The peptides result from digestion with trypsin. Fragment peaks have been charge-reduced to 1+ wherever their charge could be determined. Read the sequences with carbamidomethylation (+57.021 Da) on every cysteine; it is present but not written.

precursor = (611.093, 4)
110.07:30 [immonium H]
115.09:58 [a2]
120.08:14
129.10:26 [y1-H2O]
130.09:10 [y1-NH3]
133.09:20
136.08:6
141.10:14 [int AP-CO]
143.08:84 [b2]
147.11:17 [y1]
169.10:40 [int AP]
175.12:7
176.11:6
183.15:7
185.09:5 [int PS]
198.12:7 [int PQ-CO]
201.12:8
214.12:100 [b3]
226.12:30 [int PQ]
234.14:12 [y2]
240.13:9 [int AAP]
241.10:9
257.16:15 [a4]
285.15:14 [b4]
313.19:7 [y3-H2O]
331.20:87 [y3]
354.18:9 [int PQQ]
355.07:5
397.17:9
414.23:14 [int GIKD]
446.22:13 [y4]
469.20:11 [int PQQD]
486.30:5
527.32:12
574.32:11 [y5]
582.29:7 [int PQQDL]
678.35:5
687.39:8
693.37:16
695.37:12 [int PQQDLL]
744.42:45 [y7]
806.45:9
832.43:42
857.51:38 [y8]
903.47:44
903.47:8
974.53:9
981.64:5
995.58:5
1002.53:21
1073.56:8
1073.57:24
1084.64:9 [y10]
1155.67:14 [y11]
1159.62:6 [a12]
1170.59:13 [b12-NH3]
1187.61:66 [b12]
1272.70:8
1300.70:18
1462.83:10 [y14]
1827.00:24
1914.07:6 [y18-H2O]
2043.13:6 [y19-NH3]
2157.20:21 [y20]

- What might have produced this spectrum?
  AAAAPQQDLLHAVANILGIKDPSK
Confidence in the match: confident

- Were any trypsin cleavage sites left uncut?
  1 missed, following K20.

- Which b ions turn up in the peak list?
  b2, b3, b4 and b12.

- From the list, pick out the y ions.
  y1, y2, y3, y4, y5, y7, y8, y10, y11, y14 and y20.

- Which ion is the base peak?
  The signal at m/z 214.12 is annotated b3: the first 3 residues (AAA), charge 1+.